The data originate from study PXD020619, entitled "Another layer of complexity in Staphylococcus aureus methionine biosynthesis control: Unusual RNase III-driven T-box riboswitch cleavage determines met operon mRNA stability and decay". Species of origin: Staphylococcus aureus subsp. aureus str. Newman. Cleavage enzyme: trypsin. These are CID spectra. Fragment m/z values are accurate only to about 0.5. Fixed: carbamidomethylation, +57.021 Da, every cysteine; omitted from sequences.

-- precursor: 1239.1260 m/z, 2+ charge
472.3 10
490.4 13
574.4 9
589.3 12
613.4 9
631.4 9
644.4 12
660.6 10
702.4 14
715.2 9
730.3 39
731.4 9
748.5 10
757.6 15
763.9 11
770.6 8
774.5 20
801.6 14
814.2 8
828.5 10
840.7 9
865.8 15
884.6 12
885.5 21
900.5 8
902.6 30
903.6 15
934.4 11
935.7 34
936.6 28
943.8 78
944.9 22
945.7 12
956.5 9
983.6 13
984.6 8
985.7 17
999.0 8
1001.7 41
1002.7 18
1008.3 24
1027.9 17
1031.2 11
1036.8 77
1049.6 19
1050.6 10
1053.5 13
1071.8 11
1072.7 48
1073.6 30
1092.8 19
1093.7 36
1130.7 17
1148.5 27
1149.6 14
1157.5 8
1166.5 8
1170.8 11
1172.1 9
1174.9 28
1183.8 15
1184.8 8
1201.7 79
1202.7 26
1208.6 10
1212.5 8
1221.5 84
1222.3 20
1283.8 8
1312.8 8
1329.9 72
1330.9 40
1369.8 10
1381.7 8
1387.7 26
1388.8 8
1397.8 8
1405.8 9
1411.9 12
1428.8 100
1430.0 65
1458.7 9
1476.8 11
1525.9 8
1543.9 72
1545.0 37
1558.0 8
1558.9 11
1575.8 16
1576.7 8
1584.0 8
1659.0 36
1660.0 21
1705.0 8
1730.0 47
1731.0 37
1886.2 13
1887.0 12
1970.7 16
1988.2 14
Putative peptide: EYLGEGVADDVKEAVQNAVETLK [99%]
Mods: none; Chemical formula: C107H173N27O40; Calculated monoisotopic mass: 2476.2333 Da; Mass error: +1.7 ppm; Share of listed intensity explained: 69%; Bond coverage: 17 of 22; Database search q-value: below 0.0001; Protein: Glutamyl-tRNA(Gln) amidotransferase subunit A (gatA, A6QIC8); Location: 266-288; Organism: Staphylococcus aureus; Neutral mass: 2476.237 Da
Fragment ions: y4 at 490.4 | y5 at 589.3 | y6 at 660.6 | y7 at 774.5 | y8 at 902.6 | y9 at 1001.7 | y10 at 1072.7 | y11 at 1201.7 | y12 at 1329.9 | y13 at 1428.8 | y13++ at 715.2 | y14 at 1543.9 | y15 at 1659.0 | y16 at 1730.0 | y16++ at 865.8 | y18 at 1886.2 | y18++ at 943.8 | y19++ at 1008.3 | y20++ at 1036.8 | y22++ at 1174.9 | b7 at 748.5 | b9 at 934.4 | b10 at 1049.6 | b11 at 1148.5 | b13 at 1405.8 | b14 at 1476.8 | b15 at 1575.8 | b19 at 1988.2 | y4-H2O at 472.3 | y8-H2O at 884.6 | y8-NH3 at 885.5 | y11-H2O at 1183.8 | y12-NH3 at 1312.8 | y19-H2O++ at 999.0 | b5-H2O at 574.4 | b6-H2O at 631.4 | b8-H2O at 801.6 | b11-H2O at 1130.7 | b13-H2O at 1387.7 | b14-H2O at 1458.7 | b15-H2O at 1558.0 | b15-NH3 at 1558.9 | b17-H2O++ at 900.5 | y8 13C at 903.6 | y9 13C at 1002.7 | b10 13C at 1050.6 | y10 13C at 1073.6 | b11 13C at 1149.6 | y11 13C at 1202.7 | y12 13C at 1330.9 | y13 13C at 1430.0 | y14 13C at 1545.0 | b15 13C at 1576.7 | y15 13C at 1660.0 | y16 13C at 1731.0 | y18 13C at 1887.0